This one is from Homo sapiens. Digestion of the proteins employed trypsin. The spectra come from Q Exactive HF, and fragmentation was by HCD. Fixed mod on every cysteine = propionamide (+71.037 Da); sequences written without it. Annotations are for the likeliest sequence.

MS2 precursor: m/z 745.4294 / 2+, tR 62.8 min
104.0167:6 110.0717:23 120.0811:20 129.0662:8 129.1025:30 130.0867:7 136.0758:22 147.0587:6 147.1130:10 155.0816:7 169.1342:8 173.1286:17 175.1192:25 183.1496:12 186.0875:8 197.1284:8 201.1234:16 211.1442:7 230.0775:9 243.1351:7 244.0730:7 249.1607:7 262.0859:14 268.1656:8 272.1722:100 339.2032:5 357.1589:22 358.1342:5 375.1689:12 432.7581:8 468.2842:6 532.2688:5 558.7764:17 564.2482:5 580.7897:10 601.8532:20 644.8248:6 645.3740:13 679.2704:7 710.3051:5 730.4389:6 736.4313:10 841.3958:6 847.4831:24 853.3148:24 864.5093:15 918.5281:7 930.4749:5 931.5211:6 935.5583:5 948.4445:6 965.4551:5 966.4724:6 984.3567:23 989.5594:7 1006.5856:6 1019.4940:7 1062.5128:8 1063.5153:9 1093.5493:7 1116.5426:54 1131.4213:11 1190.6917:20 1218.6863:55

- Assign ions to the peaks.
  y1 +R 175.1192
y2 +P 272.1722
y7 864.5093
y7 2+ 432.7581
y8 +A 935.5583
y9 +A 1006.5856
y11 2+ +PV 601.8532
y12 2+ +S 645.3740
b2 +SL 201.1234
b12 1218.6863
y7-NH3 847.4831
y8-NH3 918.5281
y9-NH3 989.5594
a2 173.1286
a12 1190.6917
p-H2O 2+ 736.4313
internal PVA 268.1656
internal PVAA 339.2032

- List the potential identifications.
  SLSPVAAPPLREPR (secure, 99%)

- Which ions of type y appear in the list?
  y1, y2, y7, y8, y9, y11 and y12.